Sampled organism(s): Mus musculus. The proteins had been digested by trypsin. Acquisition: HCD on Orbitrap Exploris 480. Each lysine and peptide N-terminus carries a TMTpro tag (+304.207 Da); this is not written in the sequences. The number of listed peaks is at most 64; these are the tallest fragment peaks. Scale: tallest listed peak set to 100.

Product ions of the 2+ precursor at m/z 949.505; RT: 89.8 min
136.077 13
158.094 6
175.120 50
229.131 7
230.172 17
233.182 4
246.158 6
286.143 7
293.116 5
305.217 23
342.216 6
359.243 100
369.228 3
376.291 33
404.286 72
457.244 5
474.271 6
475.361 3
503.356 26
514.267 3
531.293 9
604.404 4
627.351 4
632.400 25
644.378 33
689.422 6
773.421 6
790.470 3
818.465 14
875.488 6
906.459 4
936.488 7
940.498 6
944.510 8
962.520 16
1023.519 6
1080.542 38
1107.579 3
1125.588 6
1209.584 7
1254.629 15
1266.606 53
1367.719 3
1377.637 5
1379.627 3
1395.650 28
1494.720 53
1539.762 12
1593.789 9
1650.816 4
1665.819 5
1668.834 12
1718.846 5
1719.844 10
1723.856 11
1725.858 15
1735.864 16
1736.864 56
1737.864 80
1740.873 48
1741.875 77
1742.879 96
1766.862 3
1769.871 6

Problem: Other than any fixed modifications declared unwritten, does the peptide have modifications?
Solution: No, none.

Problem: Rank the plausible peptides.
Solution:
  VVEGEGSYELGDLAR: 99%

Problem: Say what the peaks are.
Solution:
136.077,imm(Y)
158.094,y1-NH3+
175.120,y1+
229.131,y2-NH3+
246.158,y2+
286.143,int. VEG
293.116,int. YE
305.217,cleaved tag
342.216,y3-NH3+
359.243,y3+
376.291,a1+
404.286,b1+
457.244,y4-NH3+
474.271,y4+
475.361,a2+
503.356,b2+
514.267,y5-NH3+
531.293,y5+
604.404,a3+
627.351,y6-NH3+
632.400,b3+
644.378,y6+
689.422,b4+
773.421,y7+
790.470,a5+
818.465,b5+
875.488,b6+
936.488,y8+
940.498,p-H2O++
944.510,b7-H2O+
962.520,b7+
1023.519,y9+
1080.542,y10+
1107.579,b8-H2O+
1125.588,b8+
1209.584,y11+
1254.629,b9+
1266.606,y12+
1367.719,b10+
1377.637,y13-H2O+
1395.650,y13+
1494.720,y14+
1539.762,b12+

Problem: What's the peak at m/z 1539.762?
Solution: m/z 1539.762 is identified as b12+, representing the first 12 residues (VVEGEGSYELGD), charge 1+.

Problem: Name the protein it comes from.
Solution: Phospholipid phosphatase-related protein type 3 (Plppr3, Q7TPB0), residues 612 to 626.

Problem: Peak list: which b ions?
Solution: b1, b2, b3, b4, b5, b6, b7, b8, b9, b10 and b12.

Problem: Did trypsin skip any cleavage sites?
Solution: Count: 0.